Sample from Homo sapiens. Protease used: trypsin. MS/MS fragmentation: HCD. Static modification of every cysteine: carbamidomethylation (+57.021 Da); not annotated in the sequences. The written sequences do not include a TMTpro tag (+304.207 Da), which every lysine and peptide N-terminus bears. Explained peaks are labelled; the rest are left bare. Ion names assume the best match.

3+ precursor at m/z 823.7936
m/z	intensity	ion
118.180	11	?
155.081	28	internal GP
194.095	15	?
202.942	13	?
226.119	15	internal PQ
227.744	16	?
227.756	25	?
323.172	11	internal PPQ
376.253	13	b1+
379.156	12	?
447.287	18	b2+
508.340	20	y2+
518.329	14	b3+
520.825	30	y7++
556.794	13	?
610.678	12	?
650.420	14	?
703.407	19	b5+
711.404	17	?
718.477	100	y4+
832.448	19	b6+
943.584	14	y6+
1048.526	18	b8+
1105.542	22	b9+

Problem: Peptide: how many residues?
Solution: It contains 20 residues.

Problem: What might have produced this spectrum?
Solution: AAAGQESEGPAVGPPQPLGK
Confidence: 99%
Runners-up: -

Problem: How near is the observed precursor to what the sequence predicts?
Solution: The calculated m/z is 823.7913, so the error is +2.8 ppm.

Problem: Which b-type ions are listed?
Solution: b1, b2, b3, b5, b6, b8 and b9.

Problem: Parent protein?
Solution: AT-rich interactive domain-containing protein 1A (ARID1A, O14497), residues 52 to 71.